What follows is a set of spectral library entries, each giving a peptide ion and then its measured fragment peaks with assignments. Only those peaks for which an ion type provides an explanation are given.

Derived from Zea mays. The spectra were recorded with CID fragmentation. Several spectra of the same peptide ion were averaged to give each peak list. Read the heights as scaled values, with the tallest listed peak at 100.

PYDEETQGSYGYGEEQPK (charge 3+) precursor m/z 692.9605
> 376.146 [20] [b3]
> 505.190 [16] [b4]
> 630.298 [14] [y5]
> 634.225 [33] [b5]
> 687.321 [100] [y6]
> 717.262 [15] [b6-H2O]
> 735.270 [22] [b6]
> 850.380 [33] [y7]
> 863.329 [19] [b7]
> 907.403 [94] [y8]
> 920.353 [13] [b8]
> 989.366 [34] [b9-H2O]
> 1007.381 [26] [b9]
> 1070.463 [21] [y9]
Reliability: secure, 99%

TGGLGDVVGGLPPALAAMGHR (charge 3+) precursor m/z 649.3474
> 462.238 [11] [y9 2+]
> 483.214 [10] [b6-H2O]
> 500.233 [16] [y4]
> 501.223 [18] [b6]
> 510.766 [100] [y10 2+]
> 571.268 [26] [y5]
> 582.274 [12] [b7-H2O]
> 600.290 [17] [b7]
> 642.304 [38] [y6]
> 681.343 [8] [b8-H2O]
> 699.356 [12] [b8]
> 755.386 [21] [y7]
> 795.386 [16] [b10-H2O]
> 813.398 [19] [b10]
> 826.422 [21] [y8]
> 898.481 [7] [a11]
> 908.475 [10] [b11-H2O]
> 909.472 [10] [b11-H2O isotope]
> 923.475 [60] [y9]
> 926.481 [26] [b11]
> 1020.527 [53] [y10]
> 1247.647 [5] [y13]
Reliability: secure, 99%

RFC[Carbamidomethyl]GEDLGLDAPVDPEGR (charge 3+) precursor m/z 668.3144
> 385.189 [15] [y7 2+]
> 385.696 [10] [y7 2+ isotope]
> 458.226 [24] [y4]
> 468.198 [12] [b8 2+]
> 524.740 [12] [b9 2+]
> 573.249 [8] [y5]
> 582.256 [12] [b10 2+]
> 617.768 [11] [b11 2+]
> 650.258 [8] [b5]
> 672.320 [13] [y6]
> 765.287 [27] [b6]
> 769.374 [100] [y7]
> 840.414 [19] [y8]
> 841.405 [6] [y8 isotope]
> 878.370 [21] [b7]
> 935.394 [60] [b8]
> 955.435 [27] [y9]
> 1048.475 [8] [b9]
> 1163.492 [9] [b10]
> 1234.536 [12] [b11]
Reliability: secure, 99%

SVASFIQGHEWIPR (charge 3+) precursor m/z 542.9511
> 272.166 [15] [y2]
> 385.251 [14] [y3]
> 503.243 [13] [y8-NH3 2+]
> 511.756 [14] [y8 2+]
> 568.295 [23] [y9 2+]
> 571.325 [19] [y4]
> 641.830 [28] [y10 2+]
> 685.344 [45] [y11 2+]
> 700.369 [23] [y5]
> 711.857 [14] [y12-H2O 2+]
> 712.354 [14] [y12-NH3 2+]
> 720.863 [100] [y12 2+]
> 837.427 [21] [y6]
> 894.446 [67] [y7]
> 1005.478 [9] [y8-NH3]
> 1022.504 [42] [y8]
> 1135.586 [8] [y9]
Reliability: secure, 99%

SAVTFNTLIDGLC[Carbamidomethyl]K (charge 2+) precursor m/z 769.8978
> 258.139 [27] [b3]
> 307.140 [44] [y2]
> 359.184 [28] [b4]
> 477.244 [28] [y4]
> 488.239 [29] [b5-H2O]
> 592.268 [82] [y5]
> 641.322 [25] [y11 2+]
> 682.342 [55] [y12-NH3 2+]
> 690.849 [53] [y12 2+]
> 705.351 [80] [y6]
> 721.344 [27] [b7]
> 760.881 [25] [p-H2O 2+]
> 761.386 [33] [p-H2O 2+ isotope]
> 761.875 [54] [p-H2O 2+ 2nd isotope]
> 818.433 [85] [y7]
> 919.479 [67] [y8]
> 1033.526 [100] [y9]
> 1180.586 [59] [y10]
> 1281.635 [48] [y11]
Reliability: secure, 99%